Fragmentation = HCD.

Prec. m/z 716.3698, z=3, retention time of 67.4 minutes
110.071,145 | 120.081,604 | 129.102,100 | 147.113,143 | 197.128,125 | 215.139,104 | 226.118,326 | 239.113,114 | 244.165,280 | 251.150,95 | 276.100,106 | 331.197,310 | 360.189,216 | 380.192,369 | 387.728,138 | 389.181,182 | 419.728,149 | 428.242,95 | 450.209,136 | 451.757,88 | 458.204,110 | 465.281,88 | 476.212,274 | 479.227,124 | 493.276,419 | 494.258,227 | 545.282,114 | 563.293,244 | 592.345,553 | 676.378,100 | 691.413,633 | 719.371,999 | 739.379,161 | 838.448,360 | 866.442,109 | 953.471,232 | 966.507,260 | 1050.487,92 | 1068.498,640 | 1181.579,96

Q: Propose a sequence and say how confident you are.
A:
* LEHLVVM[+15.9949]QIDSFPQYSPK [99%]

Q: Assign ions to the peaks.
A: 110.071 H immonium; 120.081 F immonium; 129.102 y1-H2O; 147.113 y1; 215.139 a2; 226.118 internal-PQ; 244.165 y2; 251.150 internal-HL; 276.100 internal-M[+15.9949]Q; 331.197 y3; 360.189 y6(2+); 380.192 b3; 389.181 internal-PQY; 419.728 b7(2+); 465.281 a4; 476.212 internal-PQYS; 493.276 b4; 494.258 y4; 592.345 b5; 691.413 b6; 719.371 y6; 838.448 b7; 866.442 y7; 953.471 y8; 966.507 b8; 1050.487 y9-H2O; 1068.498 y9; 1181.579 y10

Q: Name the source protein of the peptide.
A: DNA-dependent protein kinase catalytic subunit (PRKDC, P78527), residues 435 to 452.